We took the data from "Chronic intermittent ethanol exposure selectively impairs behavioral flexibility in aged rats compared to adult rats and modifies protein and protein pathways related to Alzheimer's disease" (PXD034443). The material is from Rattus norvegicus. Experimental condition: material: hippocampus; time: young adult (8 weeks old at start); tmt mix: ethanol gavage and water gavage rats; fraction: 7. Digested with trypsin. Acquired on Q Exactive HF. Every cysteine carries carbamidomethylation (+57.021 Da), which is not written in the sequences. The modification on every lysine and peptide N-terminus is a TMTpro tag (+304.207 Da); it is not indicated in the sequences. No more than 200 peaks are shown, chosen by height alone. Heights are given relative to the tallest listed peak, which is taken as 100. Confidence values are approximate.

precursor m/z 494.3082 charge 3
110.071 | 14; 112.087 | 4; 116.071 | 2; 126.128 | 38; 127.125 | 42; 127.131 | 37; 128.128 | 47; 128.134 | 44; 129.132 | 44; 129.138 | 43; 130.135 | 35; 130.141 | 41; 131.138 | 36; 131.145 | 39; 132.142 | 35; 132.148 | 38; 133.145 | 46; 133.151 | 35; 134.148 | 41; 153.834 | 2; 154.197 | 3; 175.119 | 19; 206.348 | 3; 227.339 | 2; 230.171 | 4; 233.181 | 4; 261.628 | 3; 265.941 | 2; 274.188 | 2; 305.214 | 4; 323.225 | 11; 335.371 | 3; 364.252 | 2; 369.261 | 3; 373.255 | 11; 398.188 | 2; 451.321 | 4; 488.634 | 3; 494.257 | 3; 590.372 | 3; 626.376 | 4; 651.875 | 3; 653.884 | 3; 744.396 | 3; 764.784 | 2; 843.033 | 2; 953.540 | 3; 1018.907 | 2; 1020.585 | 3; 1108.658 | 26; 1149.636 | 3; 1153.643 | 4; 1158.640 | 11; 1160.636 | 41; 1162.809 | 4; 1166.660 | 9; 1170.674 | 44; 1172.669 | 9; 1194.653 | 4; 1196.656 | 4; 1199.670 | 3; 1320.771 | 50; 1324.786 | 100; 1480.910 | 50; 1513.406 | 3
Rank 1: KQQDVVR
Certainty: 90%
PTMs: only the fixed ones; Calculated mass: 1479.9019 Da; Precursor mass error: +0.6 ppm; Cleavages seen: 4 of 6; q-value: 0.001; Organism: Rattus norvegicus; Precursor neutral mass: 1479.903 Da; Stretches of unproven order: Q2-D4
Identified fragments: 112.087 R-NH3 immonium; 126.128 tag reporter; 127.125 tag reporter; 127.131 tag reporter; 128.128 tag reporter; 128.134 tag reporter; 129.132 tag reporter; 129.138 tag reporter; 130.135 tag reporter; 130.141 tag reporter; 131.138 tag reporter; 131.145 tag reporter; 132.142 tag reporter; 132.148 tag reporter; 133.145 tag reporter; 133.151 tag reporter; 134.148 tag reporter; 175.119 y1+; 274.188 y2+; 305.214 intact tag; 369.261 b1++; 373.255 y3+; 488.634 prec-NH3+++; 744.396 y6+; 1108.658 b4+; 1480.910 prec+